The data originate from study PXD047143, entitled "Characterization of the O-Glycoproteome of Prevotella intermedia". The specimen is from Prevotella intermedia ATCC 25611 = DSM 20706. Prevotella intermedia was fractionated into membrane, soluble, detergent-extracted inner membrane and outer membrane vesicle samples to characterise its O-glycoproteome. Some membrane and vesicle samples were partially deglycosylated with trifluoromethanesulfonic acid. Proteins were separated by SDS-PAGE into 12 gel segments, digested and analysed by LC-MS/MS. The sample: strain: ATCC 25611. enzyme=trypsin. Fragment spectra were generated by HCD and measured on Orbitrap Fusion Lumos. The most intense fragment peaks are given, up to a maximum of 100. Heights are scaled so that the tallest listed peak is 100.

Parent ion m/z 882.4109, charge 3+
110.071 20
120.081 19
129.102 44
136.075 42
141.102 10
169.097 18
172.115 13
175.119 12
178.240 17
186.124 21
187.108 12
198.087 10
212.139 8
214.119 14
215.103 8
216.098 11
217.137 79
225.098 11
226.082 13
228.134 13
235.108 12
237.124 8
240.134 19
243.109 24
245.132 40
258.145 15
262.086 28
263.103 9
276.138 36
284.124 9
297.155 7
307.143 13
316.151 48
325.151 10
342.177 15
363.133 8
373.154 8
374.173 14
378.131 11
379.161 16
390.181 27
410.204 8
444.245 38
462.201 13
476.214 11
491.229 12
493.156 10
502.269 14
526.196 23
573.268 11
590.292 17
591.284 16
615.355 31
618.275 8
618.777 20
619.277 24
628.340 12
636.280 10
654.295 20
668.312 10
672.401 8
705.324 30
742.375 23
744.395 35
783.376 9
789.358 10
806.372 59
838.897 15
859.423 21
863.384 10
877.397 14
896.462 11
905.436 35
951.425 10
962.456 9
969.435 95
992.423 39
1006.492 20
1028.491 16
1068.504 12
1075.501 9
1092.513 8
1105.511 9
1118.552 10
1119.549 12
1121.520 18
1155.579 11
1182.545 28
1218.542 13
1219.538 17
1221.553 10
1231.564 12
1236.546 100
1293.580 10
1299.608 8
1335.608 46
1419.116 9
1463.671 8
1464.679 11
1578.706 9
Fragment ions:
316.151	y3
444.245	y4
591.284	y5
705.324	y6
806.372	y7
969.435	y8
1068.504	y9
1182.545	y10
245.132	b2
374.173	b3
502.269	b4
615.355	b5
744.395	b6
859.423	b7
1006.492	b8
1121.520	b9
1236.546	b10
618.777	b10²⁺
1335.608	b11
668.312	b11²⁺
1463.671	b12
789.358	b13²⁺
838.897	b14²⁺
573.268	y5-H2O
742.375	y7-CH4SO
905.436	y8-CH4SO
476.214	y8-H2O²⁺
1118.552	y10-CH4SO
1293.580	y11-NH3
1218.542	b10-H2O
217.137	a2
141.102	int PA-CO
169.097	int PA
186.124	int NV-CO
187.108	int DV-CO
198.087	int TN-H2O
214.119	int NV
215.103	int DV
216.098	int TN
228.134	int VQ
235.108	int DF-CO
240.134	int EK-H2O
243.109	int QN
258.145	int EK
262.086	int NM[Oxidation]
263.103	int DF
276.138	int M[Oxidation]K
342.177	int VQN
363.133	int TNM[Oxidation]
378.131	int DFD
379.161	int YTN
390.181	int NM[Oxidation]K
491.229	int TNM[Oxidation]K
493.156	int DFDD
526.196	int YTNM[Oxidation]
120.081	immonium F
136.075	immonium Y
619.277	b10²⁺ iso1
1119.549	y10-CH4SO iso1
1219.538	b10-H2O iso1
1464.679	b12 iso1
Plausible peptides:
* MIEKLEDFDDVQNVYTNM[Oxidation]KPAE (prob. 99%)
Modifications: oxidation on M18
Intensity explained: 74%
Backbone bonds with an ion: 18 of 21
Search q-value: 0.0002
From protein: Probable transcriptional regulatory protein CLI71_02675 (CLI71_02675, A0A0H5B4E8)
Taxon: Prevotella intermedia
Order not fixed by the main ion series: M1-I2, P20-E22